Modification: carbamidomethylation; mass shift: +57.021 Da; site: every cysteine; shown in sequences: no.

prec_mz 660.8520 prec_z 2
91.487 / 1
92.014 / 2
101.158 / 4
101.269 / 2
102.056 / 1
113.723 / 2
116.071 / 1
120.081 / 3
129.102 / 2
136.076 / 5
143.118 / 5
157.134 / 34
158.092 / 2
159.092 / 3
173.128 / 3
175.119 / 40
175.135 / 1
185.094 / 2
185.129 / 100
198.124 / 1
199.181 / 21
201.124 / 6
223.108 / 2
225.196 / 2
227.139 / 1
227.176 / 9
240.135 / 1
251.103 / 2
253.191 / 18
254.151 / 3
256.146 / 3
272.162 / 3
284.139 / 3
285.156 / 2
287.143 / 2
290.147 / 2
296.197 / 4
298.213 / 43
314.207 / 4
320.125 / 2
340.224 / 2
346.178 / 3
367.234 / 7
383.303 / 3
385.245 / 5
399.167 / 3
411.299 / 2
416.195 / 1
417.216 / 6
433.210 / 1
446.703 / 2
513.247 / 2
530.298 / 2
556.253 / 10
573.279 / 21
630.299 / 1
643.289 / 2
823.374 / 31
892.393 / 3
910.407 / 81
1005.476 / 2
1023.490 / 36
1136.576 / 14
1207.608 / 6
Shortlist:
* IALLSYSPWDR | near certain, 99%
Modifications: none | Bond coverage: 8 of 10 | Residues the ladder does not order: Y6-S7, P8-W9
Peak assignments: 136.076 [imm(Y)], 157.134 [a2], 158.092 [y1-NH3], 159.092 [imm(W)], 173.128 [int LS-CO], 175.119 [y1], 185.094 [int SP], 185.129 [b2], 199.181 [int LL-CO], 201.124 [int LS], 223.108 [int SY-CO], 227.176 [int LL], 251.103 [int SY], 256.146 [int PW-CO], 284.139 [int PW], 290.147 [y2], 296.197 [int LLS-H2O], 298.213 [b3], 314.207 [int LLS], 383.303 [a4], 385.245 [int ALLS], 399.167 [int PWD], 411.299 [b4], 446.703 [y7-H2O(2+)], 556.253 [y4-NH3], 573.279 [y4], 643.289 [y5-NH3], 823.374 [y6], 892.393 [y7-H2O], 910.407 [y7], 1005.476 [y8-H2O], 1023.490 [y8], 1136.576 [y9], 1207.608 [y10]

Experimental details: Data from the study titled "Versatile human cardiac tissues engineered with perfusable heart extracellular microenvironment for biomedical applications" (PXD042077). Material from Sus scrofa domesticus was analysed. Sample details: material: decellularized heart extracellular matrix hydrogel. Protease: trypsin. Spectra were acquired by HCD fragmentation; the instrument was Q Exactive HF.